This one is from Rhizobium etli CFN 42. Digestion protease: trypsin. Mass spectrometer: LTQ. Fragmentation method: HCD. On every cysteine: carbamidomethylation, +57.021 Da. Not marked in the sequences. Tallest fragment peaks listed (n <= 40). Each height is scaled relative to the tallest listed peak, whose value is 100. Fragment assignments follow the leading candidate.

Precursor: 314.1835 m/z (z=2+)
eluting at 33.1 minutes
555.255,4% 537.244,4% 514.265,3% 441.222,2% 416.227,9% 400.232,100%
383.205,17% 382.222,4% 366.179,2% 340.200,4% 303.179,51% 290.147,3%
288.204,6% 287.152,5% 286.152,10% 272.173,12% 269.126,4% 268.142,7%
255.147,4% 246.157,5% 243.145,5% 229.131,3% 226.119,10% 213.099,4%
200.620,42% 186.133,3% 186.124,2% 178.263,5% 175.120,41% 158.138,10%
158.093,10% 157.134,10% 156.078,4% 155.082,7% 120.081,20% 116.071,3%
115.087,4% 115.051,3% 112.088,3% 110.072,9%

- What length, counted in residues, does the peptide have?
  Peptide length = 7 residues.

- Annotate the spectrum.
  112.088 immonium R-NH3
115.051 b2
155.082 internal-PG
158.093 y1-NH3
175.120 y1
200.620 y4^2
226.119 internal-PGA
229.131 y2-NH3
246.157 y2
286.152 y3-NH3
303.179 y3
382.222 y4-H2O
383.205 y4-NH3
400.232 y4

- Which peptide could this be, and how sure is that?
  GGLPGAR
Conf.: secure, 99%

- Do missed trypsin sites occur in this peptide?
  The peptide contains none.

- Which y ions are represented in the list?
  y1, y2, y3 and y4.